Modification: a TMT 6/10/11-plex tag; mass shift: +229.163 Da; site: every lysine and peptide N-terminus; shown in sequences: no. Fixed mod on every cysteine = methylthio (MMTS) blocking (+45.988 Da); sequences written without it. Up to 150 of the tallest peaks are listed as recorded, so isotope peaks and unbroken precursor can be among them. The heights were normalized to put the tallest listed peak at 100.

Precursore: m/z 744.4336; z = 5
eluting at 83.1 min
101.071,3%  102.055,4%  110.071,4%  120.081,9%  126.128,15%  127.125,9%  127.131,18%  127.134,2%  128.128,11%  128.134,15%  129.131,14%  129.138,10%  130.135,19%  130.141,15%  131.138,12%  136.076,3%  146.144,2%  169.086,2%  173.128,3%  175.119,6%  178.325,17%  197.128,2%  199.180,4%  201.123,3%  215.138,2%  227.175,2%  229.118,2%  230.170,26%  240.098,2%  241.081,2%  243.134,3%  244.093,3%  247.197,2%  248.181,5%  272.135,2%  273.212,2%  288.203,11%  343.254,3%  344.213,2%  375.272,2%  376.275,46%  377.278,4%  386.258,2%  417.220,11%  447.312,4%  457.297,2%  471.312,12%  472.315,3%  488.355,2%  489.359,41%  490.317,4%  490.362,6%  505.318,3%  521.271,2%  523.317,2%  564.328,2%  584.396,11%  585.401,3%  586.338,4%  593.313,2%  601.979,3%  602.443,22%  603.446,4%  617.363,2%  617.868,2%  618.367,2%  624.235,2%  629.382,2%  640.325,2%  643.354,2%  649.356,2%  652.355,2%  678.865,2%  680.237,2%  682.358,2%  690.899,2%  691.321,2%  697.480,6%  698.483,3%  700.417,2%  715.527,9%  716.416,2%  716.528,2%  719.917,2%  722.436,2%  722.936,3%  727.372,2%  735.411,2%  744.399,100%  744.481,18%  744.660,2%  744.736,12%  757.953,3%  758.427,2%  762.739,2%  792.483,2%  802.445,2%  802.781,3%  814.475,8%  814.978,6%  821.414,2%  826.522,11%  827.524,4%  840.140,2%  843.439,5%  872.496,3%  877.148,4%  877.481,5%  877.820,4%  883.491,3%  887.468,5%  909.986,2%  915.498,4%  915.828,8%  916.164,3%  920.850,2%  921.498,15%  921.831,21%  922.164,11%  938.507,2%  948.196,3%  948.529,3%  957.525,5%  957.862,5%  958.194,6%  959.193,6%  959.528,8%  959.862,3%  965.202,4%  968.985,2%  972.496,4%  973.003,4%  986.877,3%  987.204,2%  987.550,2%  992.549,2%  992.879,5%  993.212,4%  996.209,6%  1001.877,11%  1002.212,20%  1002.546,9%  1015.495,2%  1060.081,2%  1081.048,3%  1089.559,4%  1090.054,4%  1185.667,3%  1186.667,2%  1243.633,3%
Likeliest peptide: LQLLEPFDKW(+31.99)DGKDLEDLQILIK, likely
Precursor neutral mass: 3717.132 Da
Peak annotations:
* 101.071 = imm. Q
* 102.055 = imm. E
* 120.081 = imm. F
* 126.128 = tag reporter
* 127.125 = tag reporter
* 127.131 = tag reporter
* 127.134 = tag reporter
* 128.128 = tag reporter
* 128.134 = tag reporter
* 129.131 = tag reporter
* 129.138 = tag reporter
* 130.135 = tag reporter
* 130.141 = tag reporter
* 131.138 = tag reporter
* 199.180 = internal-LL-CO
* 201.123 = internal-DL-CO
* 215.138 = internal-LE-CO
* 227.175 = internal-LL
* 229.118 = internal-DL
* 230.170 = whole tag
* 243.134 = internal-LE
* 343.254 = b1
* 376.275 = y1
* 377.278 = y1 isotope
* 471.312 = b2
* 472.315 = b2 isotope
* 489.359 = y2
* 490.362 = y2 isotope
* 584.396 = b3
* 585.401 = b3 isotope
* 602.443 = y3
* 603.446 = y3 isotope
* 697.480 = b4
* 698.483 = b4 isotope
* 715.527 = y4
* 716.528 = y4 isotope
* 802.445 = b14+++
* 802.781 = b14+++ isotope
* 826.522 = b5
* 827.524 = b5 isotope
* 840.140 = b15+++
* 872.496 = b10-NH3++
* 921.498 = b17+++
* 921.831 = b17+++ isotope
* 922.164 = b17+++ 2nd isotope
* 938.507 = b11++
* 959.193 = b18+++
* 959.528 = b18+++ isotope
* 959.862 = b18+++ 2nd isotope
* 1001.877 = b19+++
* 1002.212 = b19+++ isotope
* 1002.546 = b19+++ 2nd isotope
* 1185.667 = b8
* 1186.667 = b8 isotope

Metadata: The origin of the sample is Mus musculus. Sample details: strain: C57BL/6J; material: quadriceps muscle; extract: TiO2 phosphopeptide enrichment (acetyl-lysine flow-through); sex: female; mixed groups: young, aged, aged + Corylin, pooled reference. The protease used was trypsin. Instrument: Orbitrap Fusion Lumos.